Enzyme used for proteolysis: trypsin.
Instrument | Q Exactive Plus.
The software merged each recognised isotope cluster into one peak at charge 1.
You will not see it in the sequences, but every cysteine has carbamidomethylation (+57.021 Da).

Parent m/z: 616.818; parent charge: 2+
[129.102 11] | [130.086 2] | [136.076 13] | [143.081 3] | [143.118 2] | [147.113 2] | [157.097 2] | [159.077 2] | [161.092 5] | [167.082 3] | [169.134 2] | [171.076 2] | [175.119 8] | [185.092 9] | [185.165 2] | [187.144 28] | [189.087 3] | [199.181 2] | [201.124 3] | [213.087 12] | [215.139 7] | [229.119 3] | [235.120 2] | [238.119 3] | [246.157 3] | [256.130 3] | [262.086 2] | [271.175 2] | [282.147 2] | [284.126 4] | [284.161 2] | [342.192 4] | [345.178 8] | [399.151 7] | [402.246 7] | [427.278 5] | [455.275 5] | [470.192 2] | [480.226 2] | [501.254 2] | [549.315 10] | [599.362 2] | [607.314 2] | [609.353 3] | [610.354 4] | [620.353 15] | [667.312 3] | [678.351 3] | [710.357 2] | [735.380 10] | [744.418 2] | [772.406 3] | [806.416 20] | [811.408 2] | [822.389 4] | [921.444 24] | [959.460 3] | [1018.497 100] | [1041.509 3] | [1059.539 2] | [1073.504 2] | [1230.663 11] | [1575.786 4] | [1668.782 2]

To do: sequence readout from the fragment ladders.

Precursor (2+) at m/z 616.818: neutral mass 1231.621 Da.

y ladder from the C-terminus, baseline water + proton = 19.018:
y1 175.119: +156.101 = R
y2 246.157: +71.038 = A
y? 402.246: +156.089 = a gap (could be R, or G + V, in either order)
y? 549.315: +147.069 = F
y? 620.353: +71.038 = A
y? 735.380: +115.027 = D
y? 806.416: +71.036 = A
y? 921.444: +115.028 = D
y? 1018.497: +97.053 = P
Remainder from the last y ion to MH+: 214.13 = a gap (could be L/I + T, in either order)

Reading, N- to C-terminus: <214.13>PDADAF<156.089>AR (unresolved stretches are given as masses).

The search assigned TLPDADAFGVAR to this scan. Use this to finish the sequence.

- TL: calculated 214.132, observed 214.13
- GV: calculated 156.090, observed 156.089
Total: 1231.620 Da calculated, 1231.621 Da from the precursor.

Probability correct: 0.99
Explained peaks: 175.119 y1; 246.157 y2; 402.246 y4; 549.315 y5; 620.353 y6; 735.380 y7; 806.416 y8; 921.444 y9; 1018.497 y10; 215.139 b2; 187.144 a2; 129.102 GV-28 internal; 157.097 GV internal; 185.092 PD-28 internal; 213.087 PD internal; 284.126 PDA internal; 399.151 PDAD internal; 470.192 PDADA internal